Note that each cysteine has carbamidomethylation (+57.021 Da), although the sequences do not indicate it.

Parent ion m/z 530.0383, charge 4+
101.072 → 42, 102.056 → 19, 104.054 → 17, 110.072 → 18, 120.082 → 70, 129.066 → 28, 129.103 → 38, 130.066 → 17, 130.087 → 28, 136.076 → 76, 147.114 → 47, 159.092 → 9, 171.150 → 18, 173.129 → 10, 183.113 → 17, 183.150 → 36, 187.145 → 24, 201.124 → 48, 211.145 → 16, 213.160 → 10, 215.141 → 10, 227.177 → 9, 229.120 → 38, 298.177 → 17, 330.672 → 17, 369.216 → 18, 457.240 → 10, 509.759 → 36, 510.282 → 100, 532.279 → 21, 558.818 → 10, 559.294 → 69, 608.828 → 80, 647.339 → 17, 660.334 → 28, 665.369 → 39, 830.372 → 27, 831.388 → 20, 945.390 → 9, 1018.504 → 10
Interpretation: GAPISAYQIVVEELHPHRT (confidence 90%)
Elemental formula: C95H149N27O28 | Precursor mass error: +8.3 ppm | Explained intensity: 68% | Bonds covered: 8 of 18 | Observed mass: 2116.124 Da | Residues the ladder does not order: G1-A2, P3-Y7, E12-L14, P16-T19
Assignments:
y4	510.282
y5	647.339
y8	1018.504
y8^2+	509.759
y9^2+	559.294
y10^2+	608.828
y11^2+	665.369
b2	129.066
b7	660.334
y1-18	102.056
a2	101.072
int IS-28	173.129
int IS-18	183.113
int PI-28	183.150
int IS	201.124
int PI	211.145
int IV	213.160
int VE	229.120
int PIS	298.177
int APIS	369.216
int PISAY	532.279
immonium H	110.072
immonium Y	136.076

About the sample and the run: Sample organism: Homo sapiens. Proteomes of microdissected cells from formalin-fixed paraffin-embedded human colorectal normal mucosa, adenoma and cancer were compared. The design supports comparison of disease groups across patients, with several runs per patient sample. The spectra were recorded with HCD fragmentation.